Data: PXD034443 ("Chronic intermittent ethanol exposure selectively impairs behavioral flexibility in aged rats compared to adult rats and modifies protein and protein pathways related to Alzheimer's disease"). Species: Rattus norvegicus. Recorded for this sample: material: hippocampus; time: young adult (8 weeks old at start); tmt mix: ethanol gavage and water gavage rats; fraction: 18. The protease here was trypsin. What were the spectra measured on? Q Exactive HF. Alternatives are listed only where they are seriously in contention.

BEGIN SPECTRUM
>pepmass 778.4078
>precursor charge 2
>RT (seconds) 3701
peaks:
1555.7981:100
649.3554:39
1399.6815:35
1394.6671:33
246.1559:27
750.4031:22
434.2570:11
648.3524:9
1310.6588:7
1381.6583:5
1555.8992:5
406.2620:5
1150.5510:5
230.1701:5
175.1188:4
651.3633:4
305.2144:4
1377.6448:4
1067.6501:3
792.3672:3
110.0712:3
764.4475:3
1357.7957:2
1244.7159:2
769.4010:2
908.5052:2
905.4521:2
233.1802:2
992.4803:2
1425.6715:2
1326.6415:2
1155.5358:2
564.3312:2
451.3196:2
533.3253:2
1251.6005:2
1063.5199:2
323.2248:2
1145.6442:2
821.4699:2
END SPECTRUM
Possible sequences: {"[+304.2071]-TSASIGSLCADAR": "firm"}
Precursor error: +0.9 ppm | Matched intensity: 47% | Bonds covered: 9 of 12 | Observed mass: 1554.801 Da | Order not shown by the fragments: L8-D11
Ion assignments:
175.1188,y1 +R
246.1559,y2 +A
792.3672,y8
905.4521,y9 +I
992.4803,y10 +S
1063.5199,y11 +A
1150.5510,y12 +S
406.2620,b1 +[+304.2071]-T
564.3312,b3 +SA
651.3633,b4 +S
764.4475,b5 +I
821.4699,b6 +G
908.5052,b7 +S
1310.6588,b11
769.4010,prec-H2O²⁺
1555.7981,prec
305.2144,whole tag